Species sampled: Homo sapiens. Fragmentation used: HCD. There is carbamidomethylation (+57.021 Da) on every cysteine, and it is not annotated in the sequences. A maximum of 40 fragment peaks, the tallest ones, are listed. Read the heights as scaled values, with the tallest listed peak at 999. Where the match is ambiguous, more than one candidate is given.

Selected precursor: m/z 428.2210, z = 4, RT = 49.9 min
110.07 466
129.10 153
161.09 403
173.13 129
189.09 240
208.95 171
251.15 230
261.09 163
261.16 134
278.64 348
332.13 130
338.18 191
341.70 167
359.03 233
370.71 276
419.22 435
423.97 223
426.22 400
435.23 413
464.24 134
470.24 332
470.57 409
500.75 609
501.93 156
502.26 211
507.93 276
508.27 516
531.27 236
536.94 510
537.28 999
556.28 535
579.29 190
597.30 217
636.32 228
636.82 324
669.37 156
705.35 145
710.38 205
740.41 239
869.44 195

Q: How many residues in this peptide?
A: Length: 17 residues.

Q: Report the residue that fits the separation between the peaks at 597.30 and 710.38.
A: The gap comes to 113.08. The residue that fits is leucine or isoleucine (L/I), residue mass 113.08.

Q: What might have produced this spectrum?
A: TSLHSALMEAIHSAGGK, secure

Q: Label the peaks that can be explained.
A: 261.16 = y3 | 419.22 = y5 | 556.28 = y6 | 278.64 = y6++ | 669.37 = y7 | 740.41 = y8 | 370.71 = y8++ | 869.44 = y9 | 435.23 = y9++ | 500.75 = y10++ | 636.32 = y13++ | 470.24 = y14+++ | 507.93 = y15+++ | 536.94 = y16+++ | 189.09 = b2 | 597.30 = b6 | 710.38 = b7 | 129.10 = y1-H2O | 426.22 = y9-H2O++ | 579.29 = b6-H2O | 161.09 = a2 | 423.97 = precursor-NH3++++ | 251.15 = LH internal | 261.09 = ME internal | 332.13 = MEA internal | 338.18 = SLH internal | 110.07 = immonium H | 470.57 = y14+++ isotope | 636.82 = y13++ isotope

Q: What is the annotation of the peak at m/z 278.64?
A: The ion at m/z 278.64 is y6++, corresponding to the last 6 residues (HSAGGK), charge 2+.